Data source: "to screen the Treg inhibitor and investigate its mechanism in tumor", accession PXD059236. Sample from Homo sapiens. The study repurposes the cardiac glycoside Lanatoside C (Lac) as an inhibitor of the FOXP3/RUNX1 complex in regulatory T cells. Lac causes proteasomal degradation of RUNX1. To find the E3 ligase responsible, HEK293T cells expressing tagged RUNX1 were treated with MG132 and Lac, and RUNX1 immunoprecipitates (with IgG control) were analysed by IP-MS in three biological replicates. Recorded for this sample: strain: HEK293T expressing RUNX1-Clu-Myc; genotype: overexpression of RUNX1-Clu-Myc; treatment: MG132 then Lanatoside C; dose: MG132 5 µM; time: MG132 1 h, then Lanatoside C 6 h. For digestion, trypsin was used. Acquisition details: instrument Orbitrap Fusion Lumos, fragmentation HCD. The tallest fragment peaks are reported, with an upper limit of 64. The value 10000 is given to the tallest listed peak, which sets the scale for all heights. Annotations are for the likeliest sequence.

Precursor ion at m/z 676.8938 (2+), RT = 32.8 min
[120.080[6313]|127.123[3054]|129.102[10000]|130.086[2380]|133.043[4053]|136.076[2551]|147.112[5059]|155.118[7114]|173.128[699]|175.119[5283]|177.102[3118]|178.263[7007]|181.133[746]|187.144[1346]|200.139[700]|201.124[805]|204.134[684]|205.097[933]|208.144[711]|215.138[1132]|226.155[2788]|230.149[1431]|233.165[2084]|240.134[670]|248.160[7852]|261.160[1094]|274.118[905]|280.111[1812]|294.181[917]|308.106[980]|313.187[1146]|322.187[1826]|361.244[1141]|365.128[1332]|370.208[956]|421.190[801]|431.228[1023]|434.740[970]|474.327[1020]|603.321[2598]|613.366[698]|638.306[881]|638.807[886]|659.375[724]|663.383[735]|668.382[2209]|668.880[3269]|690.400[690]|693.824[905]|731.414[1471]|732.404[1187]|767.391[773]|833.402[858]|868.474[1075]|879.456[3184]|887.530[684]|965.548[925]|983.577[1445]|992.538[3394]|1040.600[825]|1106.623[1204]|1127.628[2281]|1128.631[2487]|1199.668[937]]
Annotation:
y1 +K: 147.112
y2 +T: 248.160
y3 +L: 361.244
y4 +L: 474.327
b7: 879.456
b8 +L: 992.538
y1-H2O: 129.102
y1-NH3: 130.086
y2-H2O: 230.149
b7-H2O^2+: 431.228
parent-NH3^2+: 668.382
parent-NH3^2+ 13C: 668.880
Match: RKTMQPHLLTK (confidence 90%)
PTMs: none | Calculated monoisotopic mass: 1351.7758 Da | Precursor mass error: -2.1 ppm | Bonds covered: 4 of 10 | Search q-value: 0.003 | From protein: Envoplakin (EVPL, Q92817) | Position in protein: 1007-1017 | Measured neutral mass: 1351.773 Da